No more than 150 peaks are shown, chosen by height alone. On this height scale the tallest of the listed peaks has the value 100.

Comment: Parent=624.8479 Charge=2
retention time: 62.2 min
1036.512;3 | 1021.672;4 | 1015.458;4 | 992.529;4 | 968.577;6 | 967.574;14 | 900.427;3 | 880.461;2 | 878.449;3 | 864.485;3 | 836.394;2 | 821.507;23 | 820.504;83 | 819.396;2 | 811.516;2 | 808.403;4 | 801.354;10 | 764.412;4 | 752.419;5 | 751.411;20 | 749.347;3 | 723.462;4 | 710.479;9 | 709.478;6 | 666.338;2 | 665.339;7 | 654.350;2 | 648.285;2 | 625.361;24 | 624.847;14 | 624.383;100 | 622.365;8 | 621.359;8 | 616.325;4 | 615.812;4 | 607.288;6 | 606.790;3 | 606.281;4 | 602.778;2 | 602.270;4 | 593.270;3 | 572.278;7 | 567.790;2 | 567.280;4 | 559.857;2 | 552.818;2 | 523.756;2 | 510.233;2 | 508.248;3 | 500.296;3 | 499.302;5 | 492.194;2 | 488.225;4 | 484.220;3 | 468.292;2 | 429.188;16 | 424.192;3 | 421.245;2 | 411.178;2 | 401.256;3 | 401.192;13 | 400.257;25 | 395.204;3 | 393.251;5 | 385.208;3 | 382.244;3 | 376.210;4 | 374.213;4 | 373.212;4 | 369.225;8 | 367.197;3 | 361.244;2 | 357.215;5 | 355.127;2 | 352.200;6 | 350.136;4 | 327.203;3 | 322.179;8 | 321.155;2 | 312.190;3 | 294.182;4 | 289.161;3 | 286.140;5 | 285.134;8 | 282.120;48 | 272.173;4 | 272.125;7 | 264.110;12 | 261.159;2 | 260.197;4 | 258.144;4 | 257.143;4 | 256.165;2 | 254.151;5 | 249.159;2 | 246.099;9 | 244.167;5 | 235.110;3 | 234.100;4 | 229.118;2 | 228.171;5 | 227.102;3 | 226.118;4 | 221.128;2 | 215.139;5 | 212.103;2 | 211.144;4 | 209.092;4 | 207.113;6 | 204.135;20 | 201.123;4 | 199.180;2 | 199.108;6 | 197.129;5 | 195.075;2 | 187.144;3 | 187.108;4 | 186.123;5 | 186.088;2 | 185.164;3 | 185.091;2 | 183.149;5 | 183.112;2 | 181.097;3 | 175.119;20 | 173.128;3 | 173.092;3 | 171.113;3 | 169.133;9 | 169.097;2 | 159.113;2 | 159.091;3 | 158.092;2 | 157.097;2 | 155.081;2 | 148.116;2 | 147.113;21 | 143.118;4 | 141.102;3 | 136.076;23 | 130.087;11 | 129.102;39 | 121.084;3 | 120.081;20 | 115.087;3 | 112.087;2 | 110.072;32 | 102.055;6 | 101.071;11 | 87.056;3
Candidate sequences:
1. GSHFPVGVVPPR	99%
PTMs: none | Chemical formula: C58H89N17O14 | Calculated mass: 1247.6775 Da | Precursor error: +3.0 ppm | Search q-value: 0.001 | Source protein: Pleckstrin homology domain-containing family A member 5 (PLEKHA5, Q9HAU0) | Residues: 841-852
Identified fragments:
175.12 → y1
272.17 → y2
369.23 → y3
468.29 → y4
820.50 → y8
967.57 → y9
552.82 → y10^2
282.12 → b3
429.19 → b4
880.46 → b9
158.09 → y1-NH3
352.20 → y3-NH3
264.11 → b3-H2O
411.18 → b4-H2O
401.19 → a4
624.85 → p^2
254.15 → int PVG
256.17 → int VGV
294.18 → int VPP
393.25 → int VVPP
110.07 → imm H
112.09 → imm R-NH3
120.08 → imm F
121.08 → imm F 13C
821.51 → y8 13C
968.58 → y9 13C

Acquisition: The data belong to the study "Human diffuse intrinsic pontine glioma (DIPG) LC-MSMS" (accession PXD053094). In terms of species, the sample is from Homo sapiens. The study examines how H3.3K27M oncohistones drive CREB5/ID1 expression to sustain stem-like states in diffuse intrinsic pontine glioma cells, and how CREB5 cooperates with BRG1. Flag-tag immunoprecipitation coupled with mass spectrometry was used to identify interaction partners of a Flag-tagged bait, compared with an empty-vector control. The sample: material: anti-Flag immunoprecipitate from whole-cell lysate; extract: Flag affinity pull-down, SDS-PAGE gel bands. Digestion: trypsin. Instrument and fragmentation method: Q Exactive HF, HCD.